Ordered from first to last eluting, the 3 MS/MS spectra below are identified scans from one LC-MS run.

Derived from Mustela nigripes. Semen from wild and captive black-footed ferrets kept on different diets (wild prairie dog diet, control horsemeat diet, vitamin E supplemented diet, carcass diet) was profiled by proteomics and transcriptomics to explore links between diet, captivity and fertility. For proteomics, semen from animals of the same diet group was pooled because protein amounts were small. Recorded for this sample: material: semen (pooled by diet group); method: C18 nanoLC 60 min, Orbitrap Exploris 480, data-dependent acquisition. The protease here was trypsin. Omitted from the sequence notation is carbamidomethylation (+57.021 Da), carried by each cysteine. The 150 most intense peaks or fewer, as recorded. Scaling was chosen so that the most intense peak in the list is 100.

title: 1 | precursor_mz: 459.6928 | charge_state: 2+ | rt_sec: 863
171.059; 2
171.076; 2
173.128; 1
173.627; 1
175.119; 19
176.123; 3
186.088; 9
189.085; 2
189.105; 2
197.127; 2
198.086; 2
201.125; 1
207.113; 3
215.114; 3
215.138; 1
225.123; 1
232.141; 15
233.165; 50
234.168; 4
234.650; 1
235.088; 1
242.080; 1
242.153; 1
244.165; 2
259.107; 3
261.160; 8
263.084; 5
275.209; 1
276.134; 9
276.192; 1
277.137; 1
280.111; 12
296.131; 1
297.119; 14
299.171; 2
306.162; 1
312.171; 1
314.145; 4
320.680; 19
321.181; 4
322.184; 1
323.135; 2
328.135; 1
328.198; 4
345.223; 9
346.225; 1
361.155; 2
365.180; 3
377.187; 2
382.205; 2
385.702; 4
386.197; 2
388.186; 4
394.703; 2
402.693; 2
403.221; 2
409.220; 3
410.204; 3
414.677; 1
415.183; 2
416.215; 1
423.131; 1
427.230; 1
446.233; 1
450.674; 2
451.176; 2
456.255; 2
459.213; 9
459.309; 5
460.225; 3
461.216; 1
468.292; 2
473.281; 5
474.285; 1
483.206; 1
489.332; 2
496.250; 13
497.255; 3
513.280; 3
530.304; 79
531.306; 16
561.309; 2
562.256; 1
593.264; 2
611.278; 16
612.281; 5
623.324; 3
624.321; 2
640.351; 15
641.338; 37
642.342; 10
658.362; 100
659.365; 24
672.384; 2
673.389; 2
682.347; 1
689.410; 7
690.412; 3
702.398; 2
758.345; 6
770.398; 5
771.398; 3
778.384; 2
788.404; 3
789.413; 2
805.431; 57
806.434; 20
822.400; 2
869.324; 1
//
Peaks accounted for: y1 = 175.119 | y1 13C = 176.123 | a2 = 280.111 | y3 = 409.220 | b3 = 423.131 | y4 = 496.250 | y4 13C = 497.255 | y5-H2O = 593.264 | y5 = 611.278 | y5 13C = 612.281 | y6 = 758.345
Best match: CFDSSFR (90%)

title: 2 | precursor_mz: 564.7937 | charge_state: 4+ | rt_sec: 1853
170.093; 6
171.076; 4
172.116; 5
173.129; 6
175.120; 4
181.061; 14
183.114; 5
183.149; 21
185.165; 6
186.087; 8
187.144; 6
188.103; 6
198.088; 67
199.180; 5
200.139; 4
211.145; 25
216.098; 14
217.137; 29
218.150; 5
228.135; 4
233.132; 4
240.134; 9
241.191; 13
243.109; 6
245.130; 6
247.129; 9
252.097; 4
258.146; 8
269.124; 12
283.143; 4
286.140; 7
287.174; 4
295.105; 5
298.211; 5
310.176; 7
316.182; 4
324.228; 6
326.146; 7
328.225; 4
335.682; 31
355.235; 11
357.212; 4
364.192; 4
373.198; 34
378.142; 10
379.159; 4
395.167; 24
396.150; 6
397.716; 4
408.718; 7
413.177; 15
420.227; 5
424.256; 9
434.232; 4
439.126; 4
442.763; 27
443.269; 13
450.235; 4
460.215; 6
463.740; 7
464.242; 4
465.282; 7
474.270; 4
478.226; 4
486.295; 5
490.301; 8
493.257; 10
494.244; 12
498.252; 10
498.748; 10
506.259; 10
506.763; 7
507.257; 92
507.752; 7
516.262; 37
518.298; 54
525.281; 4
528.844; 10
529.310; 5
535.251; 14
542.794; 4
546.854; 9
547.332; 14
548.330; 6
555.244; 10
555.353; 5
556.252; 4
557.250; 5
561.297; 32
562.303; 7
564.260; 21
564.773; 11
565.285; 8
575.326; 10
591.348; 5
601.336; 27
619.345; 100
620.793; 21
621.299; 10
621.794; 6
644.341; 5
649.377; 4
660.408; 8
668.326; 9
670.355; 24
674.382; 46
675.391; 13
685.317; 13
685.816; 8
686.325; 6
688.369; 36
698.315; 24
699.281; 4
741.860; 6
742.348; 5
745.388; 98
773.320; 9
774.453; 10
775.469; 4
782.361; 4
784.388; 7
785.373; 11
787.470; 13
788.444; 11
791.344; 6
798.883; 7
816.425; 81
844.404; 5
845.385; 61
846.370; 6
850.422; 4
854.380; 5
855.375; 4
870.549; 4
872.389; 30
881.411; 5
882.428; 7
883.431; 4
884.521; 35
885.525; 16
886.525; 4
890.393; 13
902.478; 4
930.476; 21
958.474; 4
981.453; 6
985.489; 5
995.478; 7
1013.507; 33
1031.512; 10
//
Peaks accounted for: b3 = 287.174 | y2 = 310.176 | b4 = 434.232 | y17⁴⁺ = 493.257 | y8²⁺ = 506.259 | y8²⁺ 13C = 506.763 | b5-H2O = 529.310 | b5 = 547.332 | b5 13C = 548.330 | y11²⁺ = 620.793 | y11²⁺ 13C = 621.299 | b6 = 660.408 | y12²⁺ = 685.317 | y12²⁺ 13C = 685.816 | y13²⁺ = 741.860 | b7 = 774.453 | y14²⁺ = 798.883 | y7-NH3 = 881.411 | b17²⁺ = 930.476 | y17²⁺ = 985.489
Best match: KGTFLINLEGGDIREESSYK (90%)
Probable co-eluting peptide: MLPLISTPTR, charge 2, m/z 564.83; its peaks: y1 = 175.120 | b2 = 245.130 | y4 = 474.270 | y5 = 561.297 | y6 = 674.382 | y7 = 787.470 | y8 = 884.521

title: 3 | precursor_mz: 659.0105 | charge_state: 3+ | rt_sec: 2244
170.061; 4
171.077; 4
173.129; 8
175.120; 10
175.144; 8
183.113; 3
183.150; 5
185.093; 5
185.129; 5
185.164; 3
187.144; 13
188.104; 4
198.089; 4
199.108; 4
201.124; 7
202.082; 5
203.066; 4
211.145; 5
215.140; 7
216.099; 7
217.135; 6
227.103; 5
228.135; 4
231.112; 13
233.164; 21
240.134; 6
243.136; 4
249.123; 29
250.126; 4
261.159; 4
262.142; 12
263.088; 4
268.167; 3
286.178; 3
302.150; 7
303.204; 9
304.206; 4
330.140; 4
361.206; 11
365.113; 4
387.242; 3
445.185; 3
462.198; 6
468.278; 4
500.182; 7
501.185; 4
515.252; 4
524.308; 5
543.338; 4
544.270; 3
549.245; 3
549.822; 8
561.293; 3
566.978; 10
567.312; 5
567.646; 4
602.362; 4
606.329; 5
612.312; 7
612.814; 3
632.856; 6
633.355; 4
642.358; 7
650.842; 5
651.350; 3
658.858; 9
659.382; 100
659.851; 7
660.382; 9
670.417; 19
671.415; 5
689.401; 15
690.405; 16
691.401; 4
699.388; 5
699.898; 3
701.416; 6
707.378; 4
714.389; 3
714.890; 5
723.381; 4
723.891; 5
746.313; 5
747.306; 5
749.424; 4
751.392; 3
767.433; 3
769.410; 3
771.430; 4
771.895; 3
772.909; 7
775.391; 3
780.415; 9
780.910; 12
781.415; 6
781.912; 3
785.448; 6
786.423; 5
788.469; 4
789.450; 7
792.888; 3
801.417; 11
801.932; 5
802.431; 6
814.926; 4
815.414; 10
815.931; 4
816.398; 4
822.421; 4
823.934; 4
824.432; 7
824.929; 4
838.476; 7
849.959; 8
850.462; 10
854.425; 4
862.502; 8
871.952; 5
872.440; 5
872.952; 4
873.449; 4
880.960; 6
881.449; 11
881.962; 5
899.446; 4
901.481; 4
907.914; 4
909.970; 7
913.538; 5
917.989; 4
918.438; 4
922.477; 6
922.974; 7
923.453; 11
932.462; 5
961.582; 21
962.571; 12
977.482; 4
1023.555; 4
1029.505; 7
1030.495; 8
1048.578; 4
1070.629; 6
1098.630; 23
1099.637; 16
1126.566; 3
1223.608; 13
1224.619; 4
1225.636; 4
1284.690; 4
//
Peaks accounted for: a2 = 249.123 | a2 13C = 250.126 | y2 = 262.142 | y3 = 361.206 | y15³⁺ = 566.978 | y15³⁺ 13C = 567.312 | y15³⁺ 13C2 = 567.646 | y6 = 670.417 | y6 13C = 671.415 | y12²⁺ = 699.388 | y7-H2O = 767.433 | y13²⁺ = 772.909 | y7 = 785.448 | y14²⁺ = 801.417 | y15²⁺ = 849.959 | y15²⁺ 13C = 850.462 | y8 = 913.538 | y11 = 1284.690
Best match: EFPGFLENQKDPLVVDK (99%)
Probable co-eluting peptide: LATLPEKPPAIDWAYYK, charge 3, m/z 659.36; its peaks: b2 = 185.129 | b3 = 286.178 | y8 = 1029.505 | y9 = 1126.566 | y10 = 1223.608